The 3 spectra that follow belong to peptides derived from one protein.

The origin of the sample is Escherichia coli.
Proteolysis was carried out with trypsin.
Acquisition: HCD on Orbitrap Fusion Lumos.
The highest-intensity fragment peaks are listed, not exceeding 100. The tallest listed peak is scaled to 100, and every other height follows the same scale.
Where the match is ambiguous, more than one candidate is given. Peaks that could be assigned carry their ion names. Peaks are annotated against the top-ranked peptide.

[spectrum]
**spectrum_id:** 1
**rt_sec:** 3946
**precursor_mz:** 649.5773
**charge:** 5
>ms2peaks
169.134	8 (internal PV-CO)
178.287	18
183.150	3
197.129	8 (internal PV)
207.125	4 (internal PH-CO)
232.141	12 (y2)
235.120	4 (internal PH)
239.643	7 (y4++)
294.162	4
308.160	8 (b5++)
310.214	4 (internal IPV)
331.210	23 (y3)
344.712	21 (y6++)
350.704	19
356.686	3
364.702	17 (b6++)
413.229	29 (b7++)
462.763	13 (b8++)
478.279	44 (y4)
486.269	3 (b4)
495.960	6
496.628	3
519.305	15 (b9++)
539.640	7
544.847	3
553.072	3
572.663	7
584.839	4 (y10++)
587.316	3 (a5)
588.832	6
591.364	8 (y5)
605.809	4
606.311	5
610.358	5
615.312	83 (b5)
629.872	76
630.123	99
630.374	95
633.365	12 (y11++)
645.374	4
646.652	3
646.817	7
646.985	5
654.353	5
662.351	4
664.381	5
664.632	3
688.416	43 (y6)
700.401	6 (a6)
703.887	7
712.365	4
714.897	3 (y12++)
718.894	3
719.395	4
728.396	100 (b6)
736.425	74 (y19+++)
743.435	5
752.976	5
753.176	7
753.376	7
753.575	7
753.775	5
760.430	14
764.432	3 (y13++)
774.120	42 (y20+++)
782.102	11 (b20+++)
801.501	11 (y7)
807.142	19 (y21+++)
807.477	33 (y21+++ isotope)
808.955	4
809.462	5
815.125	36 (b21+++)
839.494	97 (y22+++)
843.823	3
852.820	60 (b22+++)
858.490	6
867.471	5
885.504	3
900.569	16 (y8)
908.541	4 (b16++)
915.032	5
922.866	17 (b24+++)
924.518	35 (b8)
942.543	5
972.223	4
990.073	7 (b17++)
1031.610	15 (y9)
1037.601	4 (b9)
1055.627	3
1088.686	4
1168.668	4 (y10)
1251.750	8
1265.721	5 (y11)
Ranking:
- SERIEIPVLPLRDVVVYPHMVIPLFVGR (near certain)

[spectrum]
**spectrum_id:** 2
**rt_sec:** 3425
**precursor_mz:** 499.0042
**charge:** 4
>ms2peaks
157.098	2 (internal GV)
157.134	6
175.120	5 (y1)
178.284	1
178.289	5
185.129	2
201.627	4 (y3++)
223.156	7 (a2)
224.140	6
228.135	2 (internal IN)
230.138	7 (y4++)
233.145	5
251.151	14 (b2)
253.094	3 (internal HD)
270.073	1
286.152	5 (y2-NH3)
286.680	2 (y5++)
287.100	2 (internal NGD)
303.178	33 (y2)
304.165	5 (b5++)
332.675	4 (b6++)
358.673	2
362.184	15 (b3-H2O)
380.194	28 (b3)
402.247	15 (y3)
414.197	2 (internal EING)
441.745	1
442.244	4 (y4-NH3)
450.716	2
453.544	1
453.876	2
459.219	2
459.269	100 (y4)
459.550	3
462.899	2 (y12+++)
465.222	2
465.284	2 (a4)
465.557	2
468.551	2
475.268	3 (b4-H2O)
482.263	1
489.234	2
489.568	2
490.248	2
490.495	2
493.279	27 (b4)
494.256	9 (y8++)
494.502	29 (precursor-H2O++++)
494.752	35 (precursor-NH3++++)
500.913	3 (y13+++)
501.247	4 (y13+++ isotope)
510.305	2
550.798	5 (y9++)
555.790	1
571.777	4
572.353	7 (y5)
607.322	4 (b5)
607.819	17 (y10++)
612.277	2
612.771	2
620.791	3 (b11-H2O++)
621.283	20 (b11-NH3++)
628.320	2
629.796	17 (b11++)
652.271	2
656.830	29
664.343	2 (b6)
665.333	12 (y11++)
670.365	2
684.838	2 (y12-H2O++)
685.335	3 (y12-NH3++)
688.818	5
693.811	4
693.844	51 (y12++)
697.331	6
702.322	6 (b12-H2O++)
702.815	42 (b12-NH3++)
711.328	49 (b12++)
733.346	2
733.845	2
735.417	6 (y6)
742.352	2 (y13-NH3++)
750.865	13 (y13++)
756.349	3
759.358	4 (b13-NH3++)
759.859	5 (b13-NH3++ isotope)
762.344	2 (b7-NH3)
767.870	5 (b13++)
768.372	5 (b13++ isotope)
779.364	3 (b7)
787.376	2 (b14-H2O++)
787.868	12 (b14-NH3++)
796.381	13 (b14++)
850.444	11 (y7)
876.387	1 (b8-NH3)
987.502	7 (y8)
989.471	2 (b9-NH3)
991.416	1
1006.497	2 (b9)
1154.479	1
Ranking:
- HIEINGDNLHDYLGVQR (near certain)

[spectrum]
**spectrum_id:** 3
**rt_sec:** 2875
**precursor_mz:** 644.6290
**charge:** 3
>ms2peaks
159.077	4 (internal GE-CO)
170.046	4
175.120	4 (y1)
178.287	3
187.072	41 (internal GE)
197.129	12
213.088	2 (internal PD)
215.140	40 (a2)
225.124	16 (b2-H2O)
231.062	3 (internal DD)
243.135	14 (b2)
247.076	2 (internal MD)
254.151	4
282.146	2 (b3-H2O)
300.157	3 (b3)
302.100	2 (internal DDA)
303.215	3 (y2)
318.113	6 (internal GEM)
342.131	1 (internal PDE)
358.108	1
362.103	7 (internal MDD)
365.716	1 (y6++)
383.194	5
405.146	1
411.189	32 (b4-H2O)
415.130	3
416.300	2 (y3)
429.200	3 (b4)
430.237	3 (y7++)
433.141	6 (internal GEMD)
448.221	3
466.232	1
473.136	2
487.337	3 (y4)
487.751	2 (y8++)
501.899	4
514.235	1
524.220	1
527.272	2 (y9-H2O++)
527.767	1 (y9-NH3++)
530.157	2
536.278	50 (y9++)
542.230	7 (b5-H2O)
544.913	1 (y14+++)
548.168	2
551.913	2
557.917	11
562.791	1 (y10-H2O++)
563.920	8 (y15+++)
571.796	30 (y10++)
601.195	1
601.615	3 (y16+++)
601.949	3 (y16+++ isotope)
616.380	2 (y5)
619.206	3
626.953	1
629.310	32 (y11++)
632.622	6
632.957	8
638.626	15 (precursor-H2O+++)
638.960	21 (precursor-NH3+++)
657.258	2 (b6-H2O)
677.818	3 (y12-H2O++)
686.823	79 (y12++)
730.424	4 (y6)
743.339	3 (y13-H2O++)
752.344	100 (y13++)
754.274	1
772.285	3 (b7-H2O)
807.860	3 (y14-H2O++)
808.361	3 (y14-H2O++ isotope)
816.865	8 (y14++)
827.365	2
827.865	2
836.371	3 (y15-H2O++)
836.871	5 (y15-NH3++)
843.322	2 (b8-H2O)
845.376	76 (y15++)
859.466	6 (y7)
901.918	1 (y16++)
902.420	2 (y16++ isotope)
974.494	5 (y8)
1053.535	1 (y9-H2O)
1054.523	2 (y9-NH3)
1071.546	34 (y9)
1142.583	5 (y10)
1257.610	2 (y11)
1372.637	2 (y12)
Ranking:
- ELGEMDDAPDENEALKR (near certain)

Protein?
Lon protease (lon, P0A9M0).

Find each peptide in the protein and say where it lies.
SERIEIPVLPLRDVVVYPHMVIPLFVGR (6-33), ELGEMDDAPDENEALKR (240-256), HIEINGDNLHDYLGVQR (567-583).

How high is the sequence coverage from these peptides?
62 out of 784 residues (8%).